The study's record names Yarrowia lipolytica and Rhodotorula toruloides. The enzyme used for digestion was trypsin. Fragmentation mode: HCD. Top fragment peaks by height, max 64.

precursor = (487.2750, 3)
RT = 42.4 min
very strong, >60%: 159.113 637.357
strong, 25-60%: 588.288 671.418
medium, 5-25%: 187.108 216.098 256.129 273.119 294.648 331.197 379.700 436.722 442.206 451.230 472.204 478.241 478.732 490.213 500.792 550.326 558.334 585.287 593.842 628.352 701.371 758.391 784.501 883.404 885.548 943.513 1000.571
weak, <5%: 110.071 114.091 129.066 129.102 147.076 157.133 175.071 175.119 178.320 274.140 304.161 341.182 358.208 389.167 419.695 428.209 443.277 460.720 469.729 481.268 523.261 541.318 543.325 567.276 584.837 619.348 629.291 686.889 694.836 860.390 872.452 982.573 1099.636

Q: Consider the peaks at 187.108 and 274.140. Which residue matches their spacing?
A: The peaks are 87.032 apart, matching serine (S) with residue mass 87.032.

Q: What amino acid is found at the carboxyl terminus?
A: K = lysine.

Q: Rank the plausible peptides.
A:
- SVSSVDTIIARPSK | 99%

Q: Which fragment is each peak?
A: y12^2 = 637.357, a2 = 159.113, y6 = 671.418, y9 = 1000.571, b2 = 187.108, y7 = 784.501, y5 = 558.334, y8 = 885.548, y11^2 = 593.842, y10^2 = 550.326, y12-H2O^2 = 628.352, y9^2 = 500.792, y3 = 331.197, b3-H2O = 256.129, int SS = 175.071, int SSVD = 389.167, b3 = 274.140, y10 = 1099.636, prec-H2O^3 = 481.268, y11-H2O^2 = 584.837, y8^2 = 443.277, y9-H2O = 982.573, y1-H2O = 129.102, y13^2 = 686.889, int SS-CO = 147.076

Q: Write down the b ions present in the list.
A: b2 and b3.

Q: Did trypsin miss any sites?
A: The peptide contains none.

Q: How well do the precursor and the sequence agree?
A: theoretical_mz=487.2753; error=-0.7 ppm.